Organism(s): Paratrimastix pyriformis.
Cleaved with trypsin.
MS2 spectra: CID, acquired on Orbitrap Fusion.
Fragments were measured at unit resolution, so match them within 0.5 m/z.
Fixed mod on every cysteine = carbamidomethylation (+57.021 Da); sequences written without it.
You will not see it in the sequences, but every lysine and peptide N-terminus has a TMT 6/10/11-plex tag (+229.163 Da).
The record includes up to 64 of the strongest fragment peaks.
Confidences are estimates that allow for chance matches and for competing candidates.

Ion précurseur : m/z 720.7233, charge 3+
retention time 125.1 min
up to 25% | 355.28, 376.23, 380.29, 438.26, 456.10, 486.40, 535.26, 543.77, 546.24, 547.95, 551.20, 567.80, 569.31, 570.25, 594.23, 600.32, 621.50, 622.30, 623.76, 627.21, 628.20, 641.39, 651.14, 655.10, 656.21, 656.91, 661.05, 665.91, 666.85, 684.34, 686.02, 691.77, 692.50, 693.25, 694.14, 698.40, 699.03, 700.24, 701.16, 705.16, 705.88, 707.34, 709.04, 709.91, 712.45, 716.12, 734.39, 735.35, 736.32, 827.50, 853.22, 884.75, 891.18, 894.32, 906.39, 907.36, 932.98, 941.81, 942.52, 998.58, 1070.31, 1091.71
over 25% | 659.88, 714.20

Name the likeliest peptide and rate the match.
YWQAQYKPEQTLF (confident)

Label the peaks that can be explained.
b6 2+	535.26
y7 2+	546.24
a2	551.20
y8 2+	628.20
b3	707.34
b7 2+	714.20
y6	734.39
y6 isotope	735.35
b10 2+	891.18
b11 2+	941.81

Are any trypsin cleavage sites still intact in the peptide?
Missed cleavages: none.

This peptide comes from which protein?
Ion-transporting P-type ATPase (PAPYR_1106, A0ABQ8UTK7), residues 484 to 496.